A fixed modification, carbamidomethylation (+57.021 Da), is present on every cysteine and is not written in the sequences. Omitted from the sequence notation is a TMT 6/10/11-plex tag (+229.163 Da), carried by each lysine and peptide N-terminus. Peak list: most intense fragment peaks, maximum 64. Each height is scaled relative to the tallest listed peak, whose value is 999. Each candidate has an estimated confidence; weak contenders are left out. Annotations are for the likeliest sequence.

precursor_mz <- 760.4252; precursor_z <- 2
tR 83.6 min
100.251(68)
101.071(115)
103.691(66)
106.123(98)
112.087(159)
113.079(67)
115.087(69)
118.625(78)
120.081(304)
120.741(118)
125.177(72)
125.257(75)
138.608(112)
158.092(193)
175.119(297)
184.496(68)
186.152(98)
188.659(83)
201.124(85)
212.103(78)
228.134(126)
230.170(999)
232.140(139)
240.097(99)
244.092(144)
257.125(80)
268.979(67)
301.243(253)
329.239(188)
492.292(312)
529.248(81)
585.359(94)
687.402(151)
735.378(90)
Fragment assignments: 175.119 (y1) | 232.140 (y2) | 492.292 (y4) | 735.378 (y6) | 329.239 (b1) | 585.359 (b3) | 158.092 (y1-NH3) | 301.243 (a1) | 101.071 (Q immonium) | 112.087 (R-NH3 immonium) | 120.081 (F immonium) | 230.170 (cleaved tag)
Putative peptide: VQQTVQDLFGR (confidence 99%)
Modified residues: only the fixed ones | Molecular formula: C64[13C]4H111N18[15N]O20 | Monoisotopic mass: 1518.8357 Da | Precursor error: +0.1 ppm | Explained intensity: 61% | Backbone bonds with an ion: 6 of 10 | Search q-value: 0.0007 | From protein: Stress-70 protein, mitochondrial (HSPA9, P38646) | Residues: 395-405 | Protein's organism: Homo sapiens | Precursor neutral mass: 1518.836 Da | Order not fixed by the main ion series: T4-V5, Q6-D7, L8-F9

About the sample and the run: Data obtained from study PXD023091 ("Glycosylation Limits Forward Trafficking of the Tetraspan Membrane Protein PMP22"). Source organism: Homo sapiens. Conditions of this sample: strain: HEK293; material: cell lysate; treatment: anti-myc co-immunoprecipitation (PMP22 bait); extract: anti-myc immunoprecipitate; method: TMT 6-plex, MudPIT LC-MS/MS. Digestion of the proteins employed trypsin. The method of fragmentation was HCD.